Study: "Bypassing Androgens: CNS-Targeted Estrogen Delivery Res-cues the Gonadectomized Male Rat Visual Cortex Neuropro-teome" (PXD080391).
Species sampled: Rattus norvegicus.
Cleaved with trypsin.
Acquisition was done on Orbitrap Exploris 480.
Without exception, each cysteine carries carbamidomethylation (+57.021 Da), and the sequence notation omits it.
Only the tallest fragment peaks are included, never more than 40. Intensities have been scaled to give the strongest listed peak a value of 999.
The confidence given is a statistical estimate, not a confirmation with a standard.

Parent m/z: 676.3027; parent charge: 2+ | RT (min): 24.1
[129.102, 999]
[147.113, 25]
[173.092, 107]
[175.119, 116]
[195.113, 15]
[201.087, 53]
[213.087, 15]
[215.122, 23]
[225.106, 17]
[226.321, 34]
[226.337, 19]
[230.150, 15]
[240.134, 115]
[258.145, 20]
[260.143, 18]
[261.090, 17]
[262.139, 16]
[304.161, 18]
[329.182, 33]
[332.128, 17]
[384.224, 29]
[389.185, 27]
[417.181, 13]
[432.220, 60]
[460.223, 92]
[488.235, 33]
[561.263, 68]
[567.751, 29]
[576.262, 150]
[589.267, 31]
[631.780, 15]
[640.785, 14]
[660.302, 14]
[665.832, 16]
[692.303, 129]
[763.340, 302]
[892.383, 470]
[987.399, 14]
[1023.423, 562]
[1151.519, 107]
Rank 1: AEKMEAMEQER
Probability: 0.99
Runners-up: none found
Monoisotopic mass: 1350.5908 Da
Mass error: +0.0 ppm
Share of listed intensity explained: 67%
Backbone bonds with an ion: 10 of 10
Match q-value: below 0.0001
Protein's organism: Rattus norvegicus
Neutral mass: 1350.591 Da
Matched peaks:
* 173.09 = a2+
* 175.12 = y1+
* 201.09 = b2+
* 230.15 = int(EK-CO)
* 240.13 = int(EK-H2O)
* 258.15 = int(EK)
* 260.14 = int(KM)
* 261.09 = int(ME)
* 304.16 = y2+
* 329.18 = b3+
* 332.13 = int(MEA)
* 389.19 = int(EKM)
* 432.22 = y3+
* 460.22 = b4+
* 561.26 = y4+
* 567.75 = y9-NH3++
* 576.26 = y9++
* 589.27 = b5+
* 631.78 = y10-H2O++
* 640.79 = y10++
* 660.30 = b6+
* 692.30 = y5+
* 763.34 = y6+
* 892.38 = y7+
* 1023.42 = y8+
* 1151.52 = y9+